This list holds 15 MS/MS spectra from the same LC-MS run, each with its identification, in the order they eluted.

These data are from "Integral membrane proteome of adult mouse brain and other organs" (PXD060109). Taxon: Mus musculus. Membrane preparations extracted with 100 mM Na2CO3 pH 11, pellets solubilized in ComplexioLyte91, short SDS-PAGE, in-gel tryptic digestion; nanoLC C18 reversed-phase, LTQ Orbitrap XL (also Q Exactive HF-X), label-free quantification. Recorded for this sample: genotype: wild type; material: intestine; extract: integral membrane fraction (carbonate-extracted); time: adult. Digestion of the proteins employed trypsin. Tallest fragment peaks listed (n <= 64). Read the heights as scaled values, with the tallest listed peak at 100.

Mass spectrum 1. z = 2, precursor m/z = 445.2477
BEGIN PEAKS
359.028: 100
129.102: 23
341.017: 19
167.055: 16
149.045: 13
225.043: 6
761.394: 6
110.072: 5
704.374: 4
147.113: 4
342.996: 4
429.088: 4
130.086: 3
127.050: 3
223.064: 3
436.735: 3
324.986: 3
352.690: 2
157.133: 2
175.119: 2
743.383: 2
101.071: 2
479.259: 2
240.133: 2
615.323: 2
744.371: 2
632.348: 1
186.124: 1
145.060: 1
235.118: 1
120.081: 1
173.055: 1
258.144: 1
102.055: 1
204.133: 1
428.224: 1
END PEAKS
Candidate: KGPQGFQK
Conf.: 0.90
Could also be: none in contention
Bond coverage: 5 of 7; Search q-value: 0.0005; Organism: Mus musculus; Stretches of unproven order: P3-Q4, G5-F6
Peak assignments:
m/z 147.113: y1
m/z 479.259: y4
m/z 240.133: y4++
m/z 704.374: y6
m/z 352.690: y6++
m/z 761.394: y7
m/z 186.124: b2
m/z 615.323: b6
m/z 743.383: b7
m/z 129.102: y1-H2O
m/z 130.086: y1-NH3
m/z 258.144: y2-NH3
m/z 744.371: y7-NH3
m/z 436.735: p-NH3++
m/z 101.071: Q immonium
m/z 120.081: F immonium

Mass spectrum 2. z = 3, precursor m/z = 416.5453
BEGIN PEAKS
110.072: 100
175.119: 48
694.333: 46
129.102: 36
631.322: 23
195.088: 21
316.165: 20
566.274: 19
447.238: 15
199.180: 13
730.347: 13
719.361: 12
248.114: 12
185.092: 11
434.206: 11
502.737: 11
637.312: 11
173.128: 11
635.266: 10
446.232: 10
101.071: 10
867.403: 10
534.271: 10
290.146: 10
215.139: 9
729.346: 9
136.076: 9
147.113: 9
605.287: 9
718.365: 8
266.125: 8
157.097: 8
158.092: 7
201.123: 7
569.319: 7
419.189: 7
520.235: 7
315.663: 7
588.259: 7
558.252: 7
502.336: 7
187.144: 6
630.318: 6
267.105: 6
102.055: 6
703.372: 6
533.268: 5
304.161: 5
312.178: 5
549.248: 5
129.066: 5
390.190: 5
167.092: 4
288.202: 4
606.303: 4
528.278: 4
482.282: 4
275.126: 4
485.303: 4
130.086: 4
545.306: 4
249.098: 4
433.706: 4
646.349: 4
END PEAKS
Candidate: KVLSGQDTEDR
Conf.: 0.90
Could also be: none in contention
Bond coverage: 5 of 10; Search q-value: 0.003; Organism: Mus musculus; Stretches of unproven order: K1-Q6
Peak assignments:
m/z 175.119: y1
m/z 290.146: y2
m/z 419.189: y3
m/z 520.235: y4
m/z 635.266: y5
m/z 158.092: y1-NH3
m/z 101.071: Q immonium
m/z 102.055: E immonium

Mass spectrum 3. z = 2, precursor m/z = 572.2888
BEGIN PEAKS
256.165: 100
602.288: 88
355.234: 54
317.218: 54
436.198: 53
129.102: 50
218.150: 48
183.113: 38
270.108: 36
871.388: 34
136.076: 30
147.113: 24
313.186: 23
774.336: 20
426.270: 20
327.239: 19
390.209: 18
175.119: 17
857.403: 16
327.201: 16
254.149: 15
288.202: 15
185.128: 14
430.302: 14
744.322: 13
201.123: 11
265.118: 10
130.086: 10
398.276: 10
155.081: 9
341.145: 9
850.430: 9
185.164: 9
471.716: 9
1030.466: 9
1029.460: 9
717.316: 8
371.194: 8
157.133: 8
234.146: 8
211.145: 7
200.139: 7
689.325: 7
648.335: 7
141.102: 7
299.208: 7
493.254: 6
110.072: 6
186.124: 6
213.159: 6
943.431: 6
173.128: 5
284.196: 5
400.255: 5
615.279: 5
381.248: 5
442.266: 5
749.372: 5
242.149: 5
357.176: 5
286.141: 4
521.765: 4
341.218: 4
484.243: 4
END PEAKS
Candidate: TGKLEMSYSK
Conf.: 0.90
Could also be: none in contention
Bond coverage: 8 of 9; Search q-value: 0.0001; Organism: Mus musculus; Stretches of unproven order: S7-Y8
Peak assignments:
m/z 147.113: y1
m/z 234.146: y2
m/z 484.243: y4
m/z 615.279: y5
m/z 744.322: y6
m/z 857.403: y7
m/z 493.254: y8++
m/z 521.765: y9++
m/z 400.255: b4
m/z 129.102: y1-H2O
m/z 130.086: y1-NH3
m/z 136.076: Y immonium
Probable second peptide in the scan: ISAPGDPDSAGR, 2+, precursor 571.77. Ions: y1 175.119, b2 201.123, y4 390.209, y6 602.288, y7 717.316, y8 774.336, y9 871.388, y11 1029.460

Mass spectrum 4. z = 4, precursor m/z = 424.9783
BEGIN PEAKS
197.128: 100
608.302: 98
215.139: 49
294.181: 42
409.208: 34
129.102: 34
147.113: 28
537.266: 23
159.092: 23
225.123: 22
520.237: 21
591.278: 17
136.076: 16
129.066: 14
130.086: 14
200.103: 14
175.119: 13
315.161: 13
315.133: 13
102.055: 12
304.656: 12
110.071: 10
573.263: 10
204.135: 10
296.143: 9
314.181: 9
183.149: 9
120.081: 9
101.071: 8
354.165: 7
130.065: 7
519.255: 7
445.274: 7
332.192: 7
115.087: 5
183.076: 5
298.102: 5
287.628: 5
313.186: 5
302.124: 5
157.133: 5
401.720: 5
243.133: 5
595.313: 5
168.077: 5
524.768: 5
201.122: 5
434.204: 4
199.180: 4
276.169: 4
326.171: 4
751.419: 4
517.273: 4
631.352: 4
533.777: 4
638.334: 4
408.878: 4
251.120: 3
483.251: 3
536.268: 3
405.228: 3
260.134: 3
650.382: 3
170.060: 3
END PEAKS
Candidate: SKHLAHQYTWIQGK
Conf.: 0.99
Could also be: none in contention
Bond coverage: 7 of 13; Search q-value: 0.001; Organism: Mus musculus; Stretches of unproven order: S1-Q7
Peak assignments:
m/z 147.113: y1
m/z 204.135: y2
m/z 332.192: y3
m/z 445.274: y4
m/z 631.352: y5
m/z 401.720: b7++
m/z 483.251: b8++
m/z 533.777: b9++
m/z 129.102: y1-H2O
m/z 130.086: y1-NH3
m/z 314.181: y3-H2O
m/z 315.161: y3-NH3
m/z 524.768: b9-H2O++
m/z 101.071: Q immonium
m/z 110.071: H immonium
m/z 136.076: Y immonium
m/z 159.092: W immonium

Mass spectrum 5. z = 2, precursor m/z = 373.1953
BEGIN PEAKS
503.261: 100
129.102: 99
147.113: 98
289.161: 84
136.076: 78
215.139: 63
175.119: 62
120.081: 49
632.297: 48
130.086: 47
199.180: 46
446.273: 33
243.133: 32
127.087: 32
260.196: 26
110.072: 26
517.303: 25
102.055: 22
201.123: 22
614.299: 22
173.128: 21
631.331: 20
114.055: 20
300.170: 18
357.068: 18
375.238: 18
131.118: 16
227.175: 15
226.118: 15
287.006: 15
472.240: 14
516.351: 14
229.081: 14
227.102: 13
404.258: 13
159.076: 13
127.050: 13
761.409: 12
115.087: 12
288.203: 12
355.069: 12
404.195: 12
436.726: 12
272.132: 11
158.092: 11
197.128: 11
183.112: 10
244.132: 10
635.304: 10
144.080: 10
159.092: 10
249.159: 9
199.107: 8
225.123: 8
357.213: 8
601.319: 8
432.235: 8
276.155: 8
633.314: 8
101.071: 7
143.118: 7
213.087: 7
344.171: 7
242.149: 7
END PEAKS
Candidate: (ac)-ADAASLR
Conf.: 0.90
Could also be: none in contention
Bond coverage: 6 of 6; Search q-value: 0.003; Organism: Mus musculus; Stretches of unproven order: none
Peak assignments:
m/z 175.119: y1
m/z 288.203: y2
m/z 375.238: y3
m/z 446.273: y4
m/z 517.303: y5
m/z 114.055: b1
m/z 229.081: b2
m/z 158.092: y1-NH3

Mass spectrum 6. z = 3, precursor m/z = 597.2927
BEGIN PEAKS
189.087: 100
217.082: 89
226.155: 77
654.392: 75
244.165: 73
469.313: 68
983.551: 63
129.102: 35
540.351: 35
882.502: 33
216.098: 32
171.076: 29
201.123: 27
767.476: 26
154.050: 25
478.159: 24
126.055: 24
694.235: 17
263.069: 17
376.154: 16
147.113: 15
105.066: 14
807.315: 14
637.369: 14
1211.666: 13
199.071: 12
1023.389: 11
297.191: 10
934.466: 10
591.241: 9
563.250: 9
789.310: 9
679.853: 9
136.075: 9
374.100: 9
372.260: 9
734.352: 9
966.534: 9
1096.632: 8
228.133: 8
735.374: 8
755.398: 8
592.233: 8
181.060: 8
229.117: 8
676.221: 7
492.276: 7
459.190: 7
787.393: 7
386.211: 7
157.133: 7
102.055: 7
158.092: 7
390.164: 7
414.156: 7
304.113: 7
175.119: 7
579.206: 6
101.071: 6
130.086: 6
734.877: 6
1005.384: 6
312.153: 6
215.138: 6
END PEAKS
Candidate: SESQM(ox)DITDINAPKPK
Conf.: 0.99
Could also be: none in contention
Bond coverage: 14 of 15; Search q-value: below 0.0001; Organism: Mus musculus; Stretches of unproven order: S1-E2
Peak assignments:
m/z 147.113: y1
m/z 244.165: y2
m/z 372.260: y3
m/z 469.313: y4
m/z 540.351: y5
m/z 654.392: y6
m/z 767.476: y7
m/z 882.502: y8
m/z 983.551: y9
m/z 492.276: y9++
m/z 1096.632: y10
m/z 1211.666: y11
m/z 679.853: y12++
m/z 787.393: y14++
m/z 217.082: b2
m/z 304.113: b3
m/z 579.206: b5
m/z 694.235: b6
m/z 807.315: b7
m/z 1023.389: b9
m/z 129.102: y1-H2O
m/z 130.086: y1-NH3
m/z 226.155: y2-H2O
m/z 637.369: y6-NH3
m/z 734.877: y13-H2O++
m/z 735.374: y13-NH3++
m/z 755.398: y14-CH4SO++
m/z 199.071: b2-H2O
m/z 676.221: b6-H2O
m/z 789.310: b7-H2O
m/z 1005.384: b9-H2O
m/z 189.087: a2
m/z 201.123: int(DI-CO)
m/z 215.138: int(IT)
m/z 216.098: int(SQ)
m/z 228.133: int(IN)
m/z 229.117: int(DI)
m/z 263.069: int(M(ox)D)
m/z 297.191: int(APK)
m/z 376.154: int(M(ox)DI)
m/z 478.159: int(SQM(ox)D)
m/z 101.071: Q immonium
m/z 102.055: E immonium

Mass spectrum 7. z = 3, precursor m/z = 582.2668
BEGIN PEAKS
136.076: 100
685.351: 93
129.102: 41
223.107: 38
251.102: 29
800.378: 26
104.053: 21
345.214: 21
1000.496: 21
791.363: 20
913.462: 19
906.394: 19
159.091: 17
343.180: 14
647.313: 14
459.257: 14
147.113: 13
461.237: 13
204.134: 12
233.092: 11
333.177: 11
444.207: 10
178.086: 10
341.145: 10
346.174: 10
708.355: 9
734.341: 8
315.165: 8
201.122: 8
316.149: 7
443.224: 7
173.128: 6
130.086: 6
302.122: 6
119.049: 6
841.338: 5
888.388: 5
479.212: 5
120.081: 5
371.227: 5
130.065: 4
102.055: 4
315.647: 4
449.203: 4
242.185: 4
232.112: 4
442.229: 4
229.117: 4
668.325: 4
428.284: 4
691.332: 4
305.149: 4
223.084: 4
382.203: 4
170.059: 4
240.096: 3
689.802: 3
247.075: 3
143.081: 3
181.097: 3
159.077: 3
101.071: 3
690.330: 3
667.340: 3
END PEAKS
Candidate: LKEYSSMDGSWQEGK
Conf.: 0.99
Could also be: none in contention
Bond coverage: 11 of 14; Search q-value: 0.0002; Organism: Mus musculus; Stretches of unproven order: L1-K2, Y4-S6
Peak assignments:
m/z 147.113: y1
m/z 204.134: y2
m/z 333.177: y3
m/z 461.237: y4
m/z 647.313: y5
m/z 734.341: y6
m/z 791.363: y7
m/z 906.394: y8
m/z 242.185: b2
m/z 371.227: b3
m/z 708.355: b6
m/z 129.102: y1-H2O
m/z 130.086: y1-NH3
m/z 315.165: y3-H2O
m/z 316.149: y3-NH3
m/z 443.224: y4-H2O
m/z 444.207: y4-NH3
m/z 315.647: y5-NH3++
m/z 888.388: y8-H2O
m/z 691.332: b6-NH3
m/z 346.174: b6-NH3++
m/z 223.107: int(YS-CO)
m/z 233.092: int(YS-H2O)
m/z 247.075: int(MD)
m/z 251.102: int(YS)
m/z 101.071: Q immonium
m/z 102.055: E immonium
m/z 104.053: M immonium
m/z 136.076: Y immonium
m/z 159.091: W immonium

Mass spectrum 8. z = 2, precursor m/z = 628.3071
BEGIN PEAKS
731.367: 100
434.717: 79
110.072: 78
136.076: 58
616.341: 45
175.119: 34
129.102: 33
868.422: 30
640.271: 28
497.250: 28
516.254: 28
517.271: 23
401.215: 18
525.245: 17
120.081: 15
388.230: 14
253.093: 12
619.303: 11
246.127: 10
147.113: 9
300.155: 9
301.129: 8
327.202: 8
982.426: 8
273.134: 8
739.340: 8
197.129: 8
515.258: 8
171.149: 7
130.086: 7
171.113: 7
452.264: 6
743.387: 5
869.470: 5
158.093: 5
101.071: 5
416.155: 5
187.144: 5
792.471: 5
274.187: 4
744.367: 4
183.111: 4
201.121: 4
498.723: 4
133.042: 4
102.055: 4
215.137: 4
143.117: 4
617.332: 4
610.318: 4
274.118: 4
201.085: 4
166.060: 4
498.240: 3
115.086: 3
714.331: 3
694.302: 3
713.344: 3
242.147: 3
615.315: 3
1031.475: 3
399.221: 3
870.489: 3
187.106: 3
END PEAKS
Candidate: (pyro)-QLYHDVENVR
Conf.: 0.99
Could also be: none in contention
Bond coverage: 8 of 9; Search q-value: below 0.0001; Organism: Mus musculus; Stretches of unproven order: Q1-L2
Peak assignments:
m/z 175.119: y1
m/z 274.187: y2
m/z 388.230: y3
m/z 517.271: y4
m/z 616.341: y5
m/z 731.367: y6
m/z 868.422: y7
m/z 434.717: y7++
m/z 516.254: y8++
m/z 525.245: b4
m/z 640.271: b5
m/z 739.340: b6
m/z 982.426: b8
m/z 158.093: y1-NH3
m/z 197.129: a2
m/z 497.250: a4
m/z 619.303: p-H2O++
m/z 253.093: int(HD)
m/z 273.134: int(YH-CO)
m/z 301.129: int(YH)
m/z 416.155: int(YHD)
m/z 101.071: Q immonium
m/z 102.055: E immonium
m/z 110.072: H immonium
m/z 136.076: Y immonium

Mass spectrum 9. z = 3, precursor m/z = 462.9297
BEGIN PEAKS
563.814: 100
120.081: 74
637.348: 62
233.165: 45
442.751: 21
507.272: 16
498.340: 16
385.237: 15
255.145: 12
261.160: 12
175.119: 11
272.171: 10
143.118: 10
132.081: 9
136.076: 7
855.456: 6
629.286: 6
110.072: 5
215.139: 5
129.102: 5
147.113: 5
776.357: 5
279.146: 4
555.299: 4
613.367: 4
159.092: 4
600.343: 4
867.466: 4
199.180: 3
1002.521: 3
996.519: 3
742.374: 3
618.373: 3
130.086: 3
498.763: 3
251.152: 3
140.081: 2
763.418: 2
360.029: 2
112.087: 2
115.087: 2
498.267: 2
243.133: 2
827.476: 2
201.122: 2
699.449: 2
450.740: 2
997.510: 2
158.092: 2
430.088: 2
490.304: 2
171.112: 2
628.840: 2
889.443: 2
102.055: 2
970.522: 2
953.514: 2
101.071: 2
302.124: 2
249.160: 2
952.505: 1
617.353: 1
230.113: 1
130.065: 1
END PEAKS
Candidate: LFLEDRDLLPR
Conf.: 0.99
Could also be: none in contention
Bond coverage: 10 of 10; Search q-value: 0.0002; Organism: Mus musculus; Stretches of unproven order: none
Peak assignments:
m/z 175.119: y1
m/z 272.171: y2
m/z 498.340: y4
m/z 613.367: y5
m/z 385.237: y6++
m/z 442.751: y7++
m/z 507.272: y8++
m/z 563.814: y9++
m/z 637.348: y10++
m/z 261.160: b2
m/z 889.443: b7
m/z 1002.521: b8
m/z 158.092: y1-NH3
m/z 255.145: y2-NH3
m/z 867.466: y7-NH3
m/z 996.519: y8-NH3
m/z 498.267: y8-H2O++
m/z 498.763: y8-NH3++
m/z 555.299: y9-NH3++
m/z 628.840: y10-NH3++
m/z 233.165: a2
m/z 215.139: int(LE-CO)
m/z 243.133: int(LE)
m/z 102.055: E immonium
m/z 112.087: R-NH3 immonium
m/z 120.081: F immonium

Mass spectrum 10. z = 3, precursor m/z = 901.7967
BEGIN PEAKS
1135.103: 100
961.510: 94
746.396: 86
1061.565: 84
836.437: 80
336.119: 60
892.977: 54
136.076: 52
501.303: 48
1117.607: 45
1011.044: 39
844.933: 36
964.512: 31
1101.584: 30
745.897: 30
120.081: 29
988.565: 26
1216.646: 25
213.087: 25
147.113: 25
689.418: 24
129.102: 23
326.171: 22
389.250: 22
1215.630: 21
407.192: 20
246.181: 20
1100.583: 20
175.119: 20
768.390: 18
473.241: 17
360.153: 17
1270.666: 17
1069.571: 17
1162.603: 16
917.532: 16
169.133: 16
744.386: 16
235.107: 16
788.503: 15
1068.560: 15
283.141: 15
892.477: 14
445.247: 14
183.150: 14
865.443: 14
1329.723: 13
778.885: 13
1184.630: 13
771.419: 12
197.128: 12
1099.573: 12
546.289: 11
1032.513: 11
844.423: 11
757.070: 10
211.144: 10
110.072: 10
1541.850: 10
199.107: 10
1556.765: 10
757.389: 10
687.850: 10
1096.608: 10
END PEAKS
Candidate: YGDVFTVHLGPRPVVMLC(cam)GTDTIR
Conf.: 0.90
Could also be: none in contention
Bond coverage: 10 of 23; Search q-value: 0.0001; Stretches of unproven order: G2-D3, G10-D21, T22-I23
Peak assignments:
m/z 175.119: y1
m/z 389.250: y3
m/z 836.437: y15++
m/z 892.977: y16++
m/z 961.510: y17++
m/z 1011.044: y18++
m/z 1061.565: y19++
m/z 1135.103: y20++
m/z 1184.630: y21++
m/z 1270.666: y23++
m/z 336.119: b3
m/z 1032.513: b9
m/z 169.133: int(PV-CO)
m/z 197.128: int(PV)
m/z 110.072: H immonium
m/z 120.081: F immonium
m/z 136.076: Y immonium

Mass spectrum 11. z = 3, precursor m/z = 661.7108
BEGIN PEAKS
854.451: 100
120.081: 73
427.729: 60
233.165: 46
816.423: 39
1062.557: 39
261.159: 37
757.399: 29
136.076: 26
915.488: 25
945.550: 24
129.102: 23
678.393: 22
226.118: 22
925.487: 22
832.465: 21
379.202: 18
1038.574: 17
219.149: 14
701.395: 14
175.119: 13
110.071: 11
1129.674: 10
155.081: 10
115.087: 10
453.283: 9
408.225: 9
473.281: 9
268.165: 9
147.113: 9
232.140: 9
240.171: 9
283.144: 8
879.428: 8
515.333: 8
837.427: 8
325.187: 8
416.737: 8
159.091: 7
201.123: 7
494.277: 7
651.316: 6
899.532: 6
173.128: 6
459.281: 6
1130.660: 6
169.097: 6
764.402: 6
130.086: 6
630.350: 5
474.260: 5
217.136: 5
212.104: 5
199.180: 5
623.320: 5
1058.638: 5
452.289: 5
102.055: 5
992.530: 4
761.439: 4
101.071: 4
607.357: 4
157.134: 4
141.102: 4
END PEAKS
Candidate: KPNLPQPGILAPPWLEGR
Conf.: 0.99
Could also be: none in contention
Bond coverage: 9 of 17; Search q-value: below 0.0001; Organism: Mus musculus; Stretches of unproven order: K1-L4, P5-Q6, P7-G8, P13-E16
Peak assignments:
m/z 175.119: y1
m/z 232.140: y2
m/z 757.399: y6
m/z 379.202: y6++
m/z 854.451: y7
m/z 427.729: y7++
m/z 925.487: y8
m/z 1038.574: y9
m/z 453.283: b4
m/z 678.393: b6
m/z 832.465: b8
m/z 416.737: b8++
m/z 945.550: b9
m/z 473.281: b9++
m/z 1058.638: b10
m/z 1129.674: b11
m/z 837.427: y7-NH3
m/z 408.225: b8-NH3++
m/z 141.102: int(AP-CO)
m/z 155.081: int(PG)
m/z 169.097: int(AP)
m/z 212.104: int(PN)
m/z 226.118: int(PQ)
m/z 268.165: int(PGI)
m/z 325.187: int(PNL)
m/z 452.289: int(PGILA)
m/z 494.277: int(PPWL)
m/z 623.320: int(PPWLE)
m/z 101.071: Q immonium
m/z 102.055: E immonium
m/z 159.091: W immonium
Probable second peptide in the scan: FLFVDADQIVR, 2+, precursor 661.86. Ions: b2 261.159, y4 515.333, y6 701.395, y7 816.423, y8 915.488, y9 1062.557

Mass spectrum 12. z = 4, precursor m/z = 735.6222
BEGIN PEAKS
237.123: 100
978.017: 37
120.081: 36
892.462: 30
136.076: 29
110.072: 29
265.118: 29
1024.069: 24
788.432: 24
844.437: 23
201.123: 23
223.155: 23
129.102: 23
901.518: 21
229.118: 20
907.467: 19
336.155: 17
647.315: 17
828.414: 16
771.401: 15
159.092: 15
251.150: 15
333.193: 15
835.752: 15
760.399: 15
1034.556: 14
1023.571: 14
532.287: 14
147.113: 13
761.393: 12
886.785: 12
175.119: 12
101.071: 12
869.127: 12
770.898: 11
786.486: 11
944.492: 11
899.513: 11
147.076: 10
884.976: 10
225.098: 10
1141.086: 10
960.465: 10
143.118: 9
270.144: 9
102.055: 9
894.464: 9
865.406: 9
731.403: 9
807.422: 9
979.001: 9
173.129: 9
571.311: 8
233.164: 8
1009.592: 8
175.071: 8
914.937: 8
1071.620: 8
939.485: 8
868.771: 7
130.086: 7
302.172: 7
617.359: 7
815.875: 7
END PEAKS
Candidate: TYAVSHTQEDLNREFKIFIDAQWK
Conf.: 0.90
Could also be: none in contention
Bond coverage: 11 of 23; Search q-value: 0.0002; Organism: Mus musculus; Stretches of unproven order: T1-Y2, S5-H6, T7-K16, A21-Q22
Peak assignments:
m/z 147.113: y1
m/z 333.193: y2
m/z 532.287: y4
m/z 647.315: y5
m/z 760.399: y6
m/z 907.467: y7
m/z 1141.086: y18++
m/z 835.752: y20+++
m/z 868.771: y21+++
m/z 892.462: y22+++
m/z 265.118: b2
m/z 336.155: b3
m/z 960.465: b16++
m/z 129.102: y1-H2O
m/z 130.086: y1-NH3
m/z 237.123: a2
m/z 225.098: int(SH)
m/z 101.071: Q immonium
m/z 102.055: E immonium
m/z 110.072: H immonium
m/z 120.081: F immonium
m/z 136.076: Y immonium
m/z 159.092: W immonium
Probable second peptide in the scan: DIATGLIGPLITC(cam)K, 2+, precursor 736.41. Ions: b2 229.118, b6 571.311, y7 788.432, y8 901.518, y10 1071.620

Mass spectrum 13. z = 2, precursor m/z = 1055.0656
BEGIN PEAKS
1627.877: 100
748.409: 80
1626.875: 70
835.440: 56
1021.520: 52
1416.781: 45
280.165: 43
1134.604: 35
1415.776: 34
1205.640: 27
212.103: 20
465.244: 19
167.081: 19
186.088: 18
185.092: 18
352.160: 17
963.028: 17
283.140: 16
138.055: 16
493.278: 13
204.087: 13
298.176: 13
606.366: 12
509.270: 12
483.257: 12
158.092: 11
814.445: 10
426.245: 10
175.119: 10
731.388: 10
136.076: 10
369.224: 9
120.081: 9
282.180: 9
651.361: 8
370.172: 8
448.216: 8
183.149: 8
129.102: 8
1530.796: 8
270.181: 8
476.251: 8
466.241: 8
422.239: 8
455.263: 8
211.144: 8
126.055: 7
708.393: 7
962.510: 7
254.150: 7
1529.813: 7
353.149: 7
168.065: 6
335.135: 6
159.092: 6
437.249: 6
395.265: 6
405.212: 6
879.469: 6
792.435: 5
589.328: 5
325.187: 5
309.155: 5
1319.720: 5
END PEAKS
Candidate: NAPSLPNPLALWSPPQGPPR
Conf.: 0.99
Could also be: none in contention
Bond coverage: 15 of 19; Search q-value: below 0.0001; Organism: Mus musculus; Stretches of unproven order: N1-A2, P8-L9, P15-Q16
Peak assignments:
m/z 175.119: y1
m/z 369.224: y3
m/z 426.245: y4
m/z 651.361: y6
m/z 748.409: y7
m/z 835.440: y8
m/z 1021.520: y9
m/z 1134.604: y10
m/z 1205.640: y11
m/z 1415.776: y13
m/z 708.393: y13++
m/z 1529.813: y14
m/z 1626.875: y15
m/z 186.088: b2
m/z 283.140: b3
m/z 370.172: b4
m/z 483.257: b5
m/z 731.388: y7-NH3
m/z 352.160: b4-H2O
m/z 353.149: b4-NH3
m/z 465.244: b5-H2O
m/z 158.092: a2
m/z 455.263: a5
m/z 167.081: int(PS-H2O)
m/z 183.149: int(LP-CO)
m/z 185.092: int(PS)
m/z 211.144: int(LP)
m/z 212.103: int(PN)
m/z 280.165: int(PSL-H2O)
m/z 282.180: int(PLA)
m/z 298.176: int(PSL)
m/z 309.155: int(PNP)
m/z 325.187: int(LPN)
m/z 395.265: int(PLAL)
m/z 422.239: int(LPNP)
m/z 493.278: int(PNPLA)
m/z 509.270: int(PSLPN)
m/z 159.092: W immonium
m/z 1416.781: y13 iso1
m/z 1627.877: y15 iso1

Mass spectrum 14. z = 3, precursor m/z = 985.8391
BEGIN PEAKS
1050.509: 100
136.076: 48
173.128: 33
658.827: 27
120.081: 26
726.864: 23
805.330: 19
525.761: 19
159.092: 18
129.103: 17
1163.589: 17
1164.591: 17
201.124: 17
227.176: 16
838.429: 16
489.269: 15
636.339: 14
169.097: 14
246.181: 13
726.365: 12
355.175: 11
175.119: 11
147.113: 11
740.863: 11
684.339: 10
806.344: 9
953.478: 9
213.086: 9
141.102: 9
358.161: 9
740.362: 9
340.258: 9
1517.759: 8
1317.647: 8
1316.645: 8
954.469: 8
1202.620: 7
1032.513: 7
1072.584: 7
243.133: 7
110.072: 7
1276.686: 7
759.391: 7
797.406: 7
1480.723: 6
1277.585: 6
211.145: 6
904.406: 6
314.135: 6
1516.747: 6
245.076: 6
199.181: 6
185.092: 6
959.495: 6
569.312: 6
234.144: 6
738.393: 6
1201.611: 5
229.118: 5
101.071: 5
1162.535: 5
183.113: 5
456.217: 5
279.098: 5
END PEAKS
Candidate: SIPAWTLDKFIEDYLLPDTTFGADVK
Conf.: 0.90
Could also be: none in contention
Bond coverage: 10 of 25; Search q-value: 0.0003; Stretches of unproven order: S1-I2, P3-D13, P17-D18, G22-D24
Peak assignments:
m/z 147.113: y1
m/z 246.181: y2
m/z 489.269: y5
m/z 636.339: y6
m/z 838.429: y8
m/z 1050.509: y10
m/z 525.761: y10++
m/z 1163.589: y11
m/z 1276.686: y12
m/z 201.124: b2
m/z 1516.747: b13
m/z 129.103: y1-H2O
m/z 1032.513: y10-H2O
m/z 183.113: b2-H2O
m/z 173.128: a2
m/z 141.102: int(PA-CO)
m/z 169.097: int(PA)
m/z 185.092: int(PD-CO)
m/z 199.181: int(LL-CO)
m/z 211.145: int(IP)
m/z 213.086: int(PD)
m/z 227.176: int(LL)
m/z 229.118: int(LD)
m/z 243.133: int(IE)
m/z 245.076: int(ED)
m/z 279.098: int(DY)
m/z 314.135: int(PDT)
m/z 355.175: int(PAW)
m/z 358.161: int(IED)
m/z 569.312: int(PAWTL)
m/z 684.339: int(PAWTLD)
m/z 120.081: F immonium
m/z 136.076: Y immonium
m/z 159.092: W immonium
m/z 1164.591: y11 iso1
m/z 1517.759: b13 iso1

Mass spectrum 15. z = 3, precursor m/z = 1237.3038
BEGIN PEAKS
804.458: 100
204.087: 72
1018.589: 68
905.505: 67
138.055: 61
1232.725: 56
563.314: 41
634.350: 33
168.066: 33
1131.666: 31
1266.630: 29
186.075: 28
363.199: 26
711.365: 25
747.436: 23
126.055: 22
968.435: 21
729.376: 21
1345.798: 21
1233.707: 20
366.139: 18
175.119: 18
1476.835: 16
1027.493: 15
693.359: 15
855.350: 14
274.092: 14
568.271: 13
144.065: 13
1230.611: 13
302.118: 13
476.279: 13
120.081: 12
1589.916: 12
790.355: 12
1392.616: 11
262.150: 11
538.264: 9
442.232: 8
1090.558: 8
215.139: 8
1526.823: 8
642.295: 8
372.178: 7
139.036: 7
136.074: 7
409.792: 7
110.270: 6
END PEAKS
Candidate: SLASTPTAPSNPAAPDNAAQEELMITLITGLASLTSR
Conf.: 0.99
Could also be: none in contention
Bond coverage: 18 of 36; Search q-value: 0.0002; Organism: Mus musculus; Stretches of unproven order: S1-A8, P9-N11, P12-A14, P15-E22
Peak assignments:
m/z 175.119: y1
m/z 262.150: y2
m/z 363.199: y3
m/z 476.279: y4
m/z 563.314: y5
m/z 634.350: y6
m/z 747.436: y7
m/z 804.458: y8
m/z 905.505: y9
m/z 1018.589: y10
m/z 1131.666: y11
m/z 1232.725: y12
m/z 1345.798: y13
m/z 1476.835: y14
m/z 1589.916: y15
m/z 729.376: b8
m/z 1027.493: b11
m/z 1266.630: b14
m/z 442.232: b5-H2O
m/z 711.365: b8-H2O
m/z 215.139: int(IT)
m/z 372.178: int(EEL)
m/z 538.264: int(PSNPAA)
m/z 568.271: int(PTAPSN)